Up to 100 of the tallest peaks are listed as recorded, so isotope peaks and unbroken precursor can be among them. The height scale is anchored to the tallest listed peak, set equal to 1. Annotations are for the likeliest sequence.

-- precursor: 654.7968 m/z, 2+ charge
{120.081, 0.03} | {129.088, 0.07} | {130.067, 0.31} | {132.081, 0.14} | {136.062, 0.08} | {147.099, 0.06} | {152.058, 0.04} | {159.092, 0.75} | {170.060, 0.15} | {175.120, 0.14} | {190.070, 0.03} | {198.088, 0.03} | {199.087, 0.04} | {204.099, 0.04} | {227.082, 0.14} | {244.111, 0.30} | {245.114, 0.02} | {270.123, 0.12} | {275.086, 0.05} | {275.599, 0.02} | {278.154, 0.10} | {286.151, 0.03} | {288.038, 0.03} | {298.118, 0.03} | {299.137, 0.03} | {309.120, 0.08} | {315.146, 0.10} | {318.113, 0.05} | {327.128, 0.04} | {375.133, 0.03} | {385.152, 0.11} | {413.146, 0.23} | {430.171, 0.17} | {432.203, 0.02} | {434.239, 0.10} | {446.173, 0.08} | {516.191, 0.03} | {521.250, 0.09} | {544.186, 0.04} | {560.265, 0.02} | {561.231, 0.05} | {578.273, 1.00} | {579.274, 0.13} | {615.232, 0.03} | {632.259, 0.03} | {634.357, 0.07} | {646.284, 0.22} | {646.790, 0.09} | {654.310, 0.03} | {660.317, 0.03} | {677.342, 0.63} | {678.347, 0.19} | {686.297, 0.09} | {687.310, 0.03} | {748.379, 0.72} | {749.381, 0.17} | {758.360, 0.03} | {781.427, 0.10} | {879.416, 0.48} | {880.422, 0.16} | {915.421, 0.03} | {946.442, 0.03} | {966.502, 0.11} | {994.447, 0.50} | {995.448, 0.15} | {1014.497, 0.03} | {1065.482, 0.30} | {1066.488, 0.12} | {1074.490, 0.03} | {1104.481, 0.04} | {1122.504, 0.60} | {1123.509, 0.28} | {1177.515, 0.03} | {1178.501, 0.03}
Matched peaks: 159.09 W immonium, 175.12 y1, 244.11 b2, 245.11 b2 M+1, 286.15 y2-NH3, 315.15 b3, 318.11 ADM internal, 375.13 GADM internal, 430.17 b4, 521.25 y4, 560.27 y5-H2O, 578.27 y5, 579.27 y5 M+1, 632.26 b6, 646.28 precursor-NH3^2+, 646.79 precursor-NH3^2+ M+1, 660.32 y6-NH3, 677.34 y6, 678.35 y6 M+1, 748.38 y7, 749.38 y7 M+1, 879.42 y8, 880.42 y8 M+1, 994.45 y9, 995.45 y9 M+1, 1065.48 y10, 1066.49 y10 M+1, 1104.48 y11-H2O, 1122.50 y11, 1123.51 y11 M+1
Possible identities:
  WGADMAVGSMQR (confidence 99%)
Modifications: none
Calculated mass: 1307.5751 Da
Share of listed intensity explained: 72%
Bonds covered: 9 of 11
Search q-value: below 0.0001
Taxon: Brucella abortus

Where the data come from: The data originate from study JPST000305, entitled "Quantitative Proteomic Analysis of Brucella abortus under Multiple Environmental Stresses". Sample source (organism): Brucella abortus. Brucella abortus was exposed for 3 h to seven single stresses (serum, nutrient starvation, acid/heat/salt/osmotic, peroxide/nitric oxide, oxygen deficiency, iron limitation, polymyxin B) and a combined multi-stress, then compared with a control grown in tryptic soy broth. Label-free proteomics quantified the proteome changes, with two biological and two technical replicates per condition. Sample conditions: strain: 104-M; material: cells. Proteolysis: trypsin. The measurements were made on Q Exactive.